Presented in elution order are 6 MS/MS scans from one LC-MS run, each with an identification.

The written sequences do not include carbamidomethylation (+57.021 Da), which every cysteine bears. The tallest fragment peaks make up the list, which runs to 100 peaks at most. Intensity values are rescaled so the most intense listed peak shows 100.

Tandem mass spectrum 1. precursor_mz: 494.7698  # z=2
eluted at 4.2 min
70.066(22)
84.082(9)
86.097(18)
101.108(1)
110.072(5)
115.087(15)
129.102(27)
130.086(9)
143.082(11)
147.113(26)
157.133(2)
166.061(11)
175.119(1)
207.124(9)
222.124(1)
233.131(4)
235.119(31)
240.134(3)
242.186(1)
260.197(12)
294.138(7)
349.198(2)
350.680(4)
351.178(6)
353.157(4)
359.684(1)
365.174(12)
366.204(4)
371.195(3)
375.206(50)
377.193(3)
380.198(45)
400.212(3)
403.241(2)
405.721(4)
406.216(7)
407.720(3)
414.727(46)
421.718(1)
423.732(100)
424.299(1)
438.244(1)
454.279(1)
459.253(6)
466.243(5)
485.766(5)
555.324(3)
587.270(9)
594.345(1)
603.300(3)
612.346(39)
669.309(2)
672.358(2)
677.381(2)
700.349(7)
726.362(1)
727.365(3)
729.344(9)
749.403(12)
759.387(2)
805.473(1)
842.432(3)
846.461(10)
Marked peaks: 147.113 is y1 +K; 260.197 is y2 +I; 454.279 is y4 +GH; 555.324 is y5 +T; 612.346 is y6 +G; 749.403 is y7 +H; 375.206 is y7 2+; 846.461 is y8 +P; 423.732 is y8 2+; 459.253 is y9 2+ +A; 143.082 is b2 +AA; 240.134 is b3 +P; 377.193 is b4 +H; 729.344 is b8; 365.174 is b8 2+; 842.432 is b9 +I; 421.718 is b9 2+; 129.102 is y1-H2O; 130.086 is y1-NH3; 242.186 is y2-H2O; 366.204 is y7-H2O 2+; 414.727 is y8-H2O 2+; 222.124 is b3-H2O; 115.087 is a2; 349.198 is a4; 485.766 is prec-H2O 2+; 207.124 is internal PH-CO; 235.119 is internal PH; 353.157 is internal HGTG; 587.270 is internal PHGTGH; 70.066 is imm. P; 84.082 is imm. K-NH3; 86.097 is imm. L/I; 101.108 is imm. K; 110.072 is imm. H
Putative peptide: AAPHGTGHIK
Confidence: very strong

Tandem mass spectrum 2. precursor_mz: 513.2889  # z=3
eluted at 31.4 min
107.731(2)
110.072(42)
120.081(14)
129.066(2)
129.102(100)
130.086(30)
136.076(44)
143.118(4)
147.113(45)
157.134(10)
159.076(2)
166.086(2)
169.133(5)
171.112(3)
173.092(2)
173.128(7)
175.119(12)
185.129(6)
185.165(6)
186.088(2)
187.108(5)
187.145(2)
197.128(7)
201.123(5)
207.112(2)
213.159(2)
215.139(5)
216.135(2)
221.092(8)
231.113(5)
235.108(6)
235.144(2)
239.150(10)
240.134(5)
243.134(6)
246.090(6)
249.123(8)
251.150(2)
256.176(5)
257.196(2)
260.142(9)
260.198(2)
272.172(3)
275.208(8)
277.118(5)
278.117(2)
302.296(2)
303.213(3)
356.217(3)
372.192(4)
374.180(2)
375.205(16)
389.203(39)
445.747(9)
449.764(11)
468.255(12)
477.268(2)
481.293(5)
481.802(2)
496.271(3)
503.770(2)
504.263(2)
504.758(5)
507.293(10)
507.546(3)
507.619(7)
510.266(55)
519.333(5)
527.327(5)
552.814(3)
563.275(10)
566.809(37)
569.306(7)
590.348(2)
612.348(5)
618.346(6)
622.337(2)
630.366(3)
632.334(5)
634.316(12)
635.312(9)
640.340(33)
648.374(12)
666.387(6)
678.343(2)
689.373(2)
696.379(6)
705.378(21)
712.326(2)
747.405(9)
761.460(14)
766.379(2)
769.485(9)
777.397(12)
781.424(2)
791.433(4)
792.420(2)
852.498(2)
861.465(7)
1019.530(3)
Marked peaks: 147.113 is y1 +K; 275.208 is y2 +K; 519.333 is y4 +LM; 648.374 is y5 +E; 761.460 is y6 +I; 449.764 is y7 2+ +H; 569.306 is b5; 640.340 is b6 +A; 777.397 is b7 +H; 389.203 is b7 2+; 445.747 is b8 2+ +I; 1019.530 is b9 +E; 510.266 is b9 2+; 566.809 is b10 2+ +L; 632.334 is b11 2+ +M; 696.379 is b12 2+ +K; 129.102 is y1-H2O; 130.086 is y1-NH3; 257.196 is y2-H2O; 630.366 is y5-H2O; 175.119 is b3-H2O 2+; 622.337 is b6-H2O; 612.348 is a6; 507.293 is prec-H2O 3+; 507.619 is prec-NH3 3+; 159.076 is internal SA; 215.139 is internal IE-CO; 243.134 is internal IE; 251.150 is internal HI; 260.142 is internal MK; 356.217 is internal IEL; 110.072 is imm. H
Putative peptide: IRPDSAHIELMKK
Confidence: very strong

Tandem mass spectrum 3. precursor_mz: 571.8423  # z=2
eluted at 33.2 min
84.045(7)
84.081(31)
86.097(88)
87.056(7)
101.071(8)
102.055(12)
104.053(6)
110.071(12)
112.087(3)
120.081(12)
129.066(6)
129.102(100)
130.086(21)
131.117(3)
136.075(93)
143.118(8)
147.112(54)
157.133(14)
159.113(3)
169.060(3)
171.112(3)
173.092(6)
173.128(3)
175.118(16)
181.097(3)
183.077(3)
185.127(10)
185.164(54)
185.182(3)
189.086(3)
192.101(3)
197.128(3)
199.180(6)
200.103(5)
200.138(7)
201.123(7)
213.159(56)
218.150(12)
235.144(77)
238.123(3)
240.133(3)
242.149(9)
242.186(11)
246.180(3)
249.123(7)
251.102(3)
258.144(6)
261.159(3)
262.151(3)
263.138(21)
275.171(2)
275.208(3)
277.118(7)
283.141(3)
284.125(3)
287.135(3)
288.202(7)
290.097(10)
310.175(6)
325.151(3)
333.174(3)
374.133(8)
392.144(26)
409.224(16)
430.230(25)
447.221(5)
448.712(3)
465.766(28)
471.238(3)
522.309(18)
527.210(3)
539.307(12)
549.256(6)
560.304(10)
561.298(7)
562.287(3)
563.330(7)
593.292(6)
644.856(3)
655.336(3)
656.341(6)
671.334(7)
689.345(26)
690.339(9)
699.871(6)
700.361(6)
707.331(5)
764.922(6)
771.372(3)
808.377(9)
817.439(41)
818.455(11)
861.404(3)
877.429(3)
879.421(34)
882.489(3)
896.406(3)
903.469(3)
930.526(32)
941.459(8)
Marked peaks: 147.112 is y1 +K; 333.174 is y3 +GE; 447.221 is y4 +N; 560.304 is y5 +I; 689.345 is y6 +E; 817.439 is y7 +K; 409.224 is y7 2+; 930.526 is y8 +I; 465.766 is y8 2+; 522.309 is y9 2+ +L; 213.159 is b2 +VL; 129.102 is y1-H2O; 130.086 is y1-NH3; 258.144 is y2-H2O; 671.334 is y6-H2O; 185.164 is a2; 563.330 is prec-NH3 2+; 84.045 is imm. E-H2O; 84.081 is imm. K-NH3; 86.097 is imm. L/I; 87.056 is imm. N; 102.055 is imm. E
Putative peptide: VLIKEINGEK
Confidence: very strong

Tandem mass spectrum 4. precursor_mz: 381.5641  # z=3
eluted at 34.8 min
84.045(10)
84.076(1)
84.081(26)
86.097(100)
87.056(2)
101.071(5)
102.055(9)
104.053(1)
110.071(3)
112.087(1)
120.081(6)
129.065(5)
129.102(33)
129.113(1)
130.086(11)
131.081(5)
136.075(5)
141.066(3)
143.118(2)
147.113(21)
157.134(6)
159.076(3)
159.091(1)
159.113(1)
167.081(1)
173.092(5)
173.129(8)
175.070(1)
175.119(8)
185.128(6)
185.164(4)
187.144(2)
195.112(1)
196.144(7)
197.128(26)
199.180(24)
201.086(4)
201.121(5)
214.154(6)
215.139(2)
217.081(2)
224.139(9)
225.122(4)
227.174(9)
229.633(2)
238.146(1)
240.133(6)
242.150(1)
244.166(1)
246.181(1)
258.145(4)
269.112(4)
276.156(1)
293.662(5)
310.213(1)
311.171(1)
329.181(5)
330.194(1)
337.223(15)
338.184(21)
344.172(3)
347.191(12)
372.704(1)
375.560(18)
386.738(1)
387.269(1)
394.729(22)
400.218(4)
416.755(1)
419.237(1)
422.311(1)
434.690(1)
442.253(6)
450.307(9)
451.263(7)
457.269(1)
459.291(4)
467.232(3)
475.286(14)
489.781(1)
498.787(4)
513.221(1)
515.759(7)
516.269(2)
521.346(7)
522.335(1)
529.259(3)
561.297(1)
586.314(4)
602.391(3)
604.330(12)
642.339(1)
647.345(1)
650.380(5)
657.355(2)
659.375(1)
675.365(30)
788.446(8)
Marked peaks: 147.113 is y1 +K; 276.156 is y2 +E; 347.191 is y3 +A; 475.286 is y4 +K; 238.146 is y4 2+; 604.330 is y5 +E; 675.365 is y6 +A; 338.184 is y6 2+; 788.446 is y7 +L; 394.729 is y7 2+; 451.263 is y8 2+ +L; 242.150 is b2 +QL; 498.787 is b9 2+; 129.102 is y1-H2O; 130.086 is y1-NH3; 258.145 is y2-H2O; 329.181 is y3-H2O; 457.269 is y4-H2O; 229.633 is y4-NH3 2+; 586.314 is y5-H2O; 293.662 is y5-H2O 2+; 657.355 is y6-H2O; 224.139 is b2-H2O; 225.122 is b2-NH3; 337.223 is b3-H2O; 450.307 is b4-H2O; 521.346 is b5-H2O; 522.335 is b5-NH3; 650.380 is b6-H2O; 489.781 is b9-H2O 2+; 101.071 is a1; 214.154 is a2; 375.560 is prec-H2O 3+; 157.134 is internal LA-CO; 173.092 is internal AE-CO; 185.128 is internal LA; 199.180 is internal LL-CO; 201.086 is internal AE; 227.174 is internal LL; 400.218 is internal AEKA; 84.045 is imm. E-H2O; 84.081 is imm. K-NH3; 86.097 is imm. L/I; 102.055 is imm. E
Putative peptide: QLLLAEKAEK
Confidence: very strong

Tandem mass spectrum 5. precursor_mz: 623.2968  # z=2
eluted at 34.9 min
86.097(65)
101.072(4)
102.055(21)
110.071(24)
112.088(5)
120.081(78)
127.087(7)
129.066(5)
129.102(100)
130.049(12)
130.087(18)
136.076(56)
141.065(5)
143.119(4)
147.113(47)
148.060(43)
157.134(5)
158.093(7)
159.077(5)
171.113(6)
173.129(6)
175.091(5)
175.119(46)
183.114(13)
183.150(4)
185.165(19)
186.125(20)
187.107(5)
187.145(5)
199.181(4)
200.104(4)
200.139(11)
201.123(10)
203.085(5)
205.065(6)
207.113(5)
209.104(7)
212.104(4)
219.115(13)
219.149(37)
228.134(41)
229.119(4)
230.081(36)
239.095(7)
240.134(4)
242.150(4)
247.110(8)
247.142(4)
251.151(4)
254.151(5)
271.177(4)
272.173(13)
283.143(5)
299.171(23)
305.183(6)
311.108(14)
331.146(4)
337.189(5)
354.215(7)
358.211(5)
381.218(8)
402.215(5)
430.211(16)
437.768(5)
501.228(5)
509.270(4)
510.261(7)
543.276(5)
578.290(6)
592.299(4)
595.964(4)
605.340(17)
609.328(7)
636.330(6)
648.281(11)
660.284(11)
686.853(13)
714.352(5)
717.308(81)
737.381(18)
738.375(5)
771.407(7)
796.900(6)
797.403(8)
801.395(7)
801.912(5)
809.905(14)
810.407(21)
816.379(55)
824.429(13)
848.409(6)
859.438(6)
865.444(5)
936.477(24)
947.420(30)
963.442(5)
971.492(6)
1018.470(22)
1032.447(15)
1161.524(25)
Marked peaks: 175.119 is y1 +R; 272.173 is y2 +P; 660.284 is y5 +CNN; 717.308 is y6 +G; 816.379 is y7 +V; 947.420 is y8 +M; 1018.470 is y9 +A; 129.066 is b2 +GA; 228.134 is b3 +V; 299.171 is b4 +A; 430.211 is b5 +M; 158.093 is y1-NH3; 501.228 is y9-NH3 2+; 101.072 is a2; 200.139 is a3; 271.177 is a4; 402.215 is a5; 242.150 is internal AVA; 112.088 is imm. R-NH3
Putative peptide: GAVAMVGCNNPR
Confidence: very strong

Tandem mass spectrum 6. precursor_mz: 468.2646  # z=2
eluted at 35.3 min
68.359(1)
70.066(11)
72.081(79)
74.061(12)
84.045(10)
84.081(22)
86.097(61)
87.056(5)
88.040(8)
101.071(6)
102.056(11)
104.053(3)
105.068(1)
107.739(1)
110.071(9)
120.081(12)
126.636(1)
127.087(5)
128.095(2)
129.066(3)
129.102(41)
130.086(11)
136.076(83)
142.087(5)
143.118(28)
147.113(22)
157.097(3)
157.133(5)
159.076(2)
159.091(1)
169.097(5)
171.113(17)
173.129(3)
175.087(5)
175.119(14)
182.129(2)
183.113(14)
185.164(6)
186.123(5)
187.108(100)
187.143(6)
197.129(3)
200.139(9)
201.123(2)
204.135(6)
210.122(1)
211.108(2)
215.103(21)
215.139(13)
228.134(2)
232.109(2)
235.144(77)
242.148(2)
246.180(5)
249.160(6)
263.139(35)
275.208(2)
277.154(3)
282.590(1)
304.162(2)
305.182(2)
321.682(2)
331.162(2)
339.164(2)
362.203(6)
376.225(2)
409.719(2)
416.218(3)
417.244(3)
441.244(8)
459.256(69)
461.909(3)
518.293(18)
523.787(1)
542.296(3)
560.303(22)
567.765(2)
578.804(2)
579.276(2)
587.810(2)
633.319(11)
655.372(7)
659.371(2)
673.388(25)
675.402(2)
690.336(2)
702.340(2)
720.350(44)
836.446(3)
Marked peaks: 147.113 is y1 +K; 204.135 is y2 +G; 305.182 is y3 +T; 362.203 is y4 +G; 459.256 is y5 +P; 560.303 is y6 +T; 673.388 is y7 +L; 836.446 is y8 +Y; 263.139 is b2 +VY; 376.225 is b3 +L; 129.102 is y1-H2O; 130.086 is y1-NH3; 186.123 is y2-H2O; 187.108 is y2-NH3; 441.244 is y5-H2O; 542.296 is y6-H2O; 655.372 is y7-H2O; 235.144 is a2; 159.076 is internal GT; 187.143 is internal LT-CO; 197.129 is internal LT-H2O; 215.139 is internal LT; 249.160 is internal YL-CO; 277.154 is internal YL; 70.066 is imm. P; 72.081 is imm. V; 74.061 is imm. T; 84.081 is imm. K-NH3; 86.097 is imm. L/I; 136.076 is imm. Y
Putative peptide: VYLTPGTGK
Confidence: very strong

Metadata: The enzyme used for digestion was trypsin.